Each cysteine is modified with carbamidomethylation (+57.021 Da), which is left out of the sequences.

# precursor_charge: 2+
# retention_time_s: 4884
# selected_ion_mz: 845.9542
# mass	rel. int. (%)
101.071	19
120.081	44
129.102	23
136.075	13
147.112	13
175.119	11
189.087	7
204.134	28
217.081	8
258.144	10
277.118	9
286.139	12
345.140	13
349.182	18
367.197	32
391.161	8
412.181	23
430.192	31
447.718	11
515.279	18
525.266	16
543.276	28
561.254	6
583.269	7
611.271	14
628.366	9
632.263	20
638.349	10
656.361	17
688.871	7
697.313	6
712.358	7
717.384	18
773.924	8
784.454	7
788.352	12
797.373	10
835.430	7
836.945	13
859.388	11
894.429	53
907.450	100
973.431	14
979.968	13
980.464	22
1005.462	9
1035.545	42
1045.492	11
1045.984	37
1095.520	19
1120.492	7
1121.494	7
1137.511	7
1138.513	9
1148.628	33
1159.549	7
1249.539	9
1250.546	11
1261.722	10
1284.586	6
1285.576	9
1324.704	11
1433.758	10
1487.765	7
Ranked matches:
1. SGIGDILKPLNSEYGK, firm
Modifications: none
Error: +0.1 ppm
Bonds covered: 12 of 15
Source protein: Photosystem II reaction center protein H (psbH, P12160)
Position in protein: 17-32
Taxon: Marchantia polymorpha
Precursor neutral mass: 1689.894 Da
Residues whose order the peaks leave open: S1-G2, P9-L10, S12-E13
Annotated peaks: 129.10 = y1-H2O; 136.08 = Y immonium; 147.11 = y1; 189.09 = SE-CO internal; 204.13 = y2; 217.08 = SE internal; 258.14 = b3; 286.14 = IGD internal; 367.20 = y3; 412.18 = b5-H2O; 430.19 = b5; 515.28 = a6; 525.27 = b6-H2O; 543.28 = b6; 583.27 = y5; 628.37 = a7; 638.35 = b7-H2O; 656.36 = b7; 688.87 = y12^2; 697.31 = y6; 717.38 = y13^2; 773.92 = y14^2; 784.45 = b8; 836.95 = precursor-H2O^2; 907.45 = y8; 1035.55 = y9; 1148.63 = y10; 1261.72 = y11; 1324.70 = b13; 1433.76 = y13; 1487.77 = b14

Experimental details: The analysed material came from Marchantia polymorpha. Conditions of this sample: run type: fraction series; material: thallus with rhizoids; pooled conditions: Tak-1, Tak-2, Mpfer-1, Mpmri-1; extract: strong cation exchange fractionation; fraction: SCX fraction 8. Digestion of the proteins employed trypsin. The mass spectrometer used was Q Exactive Plus, with HCD as the fragmentation method.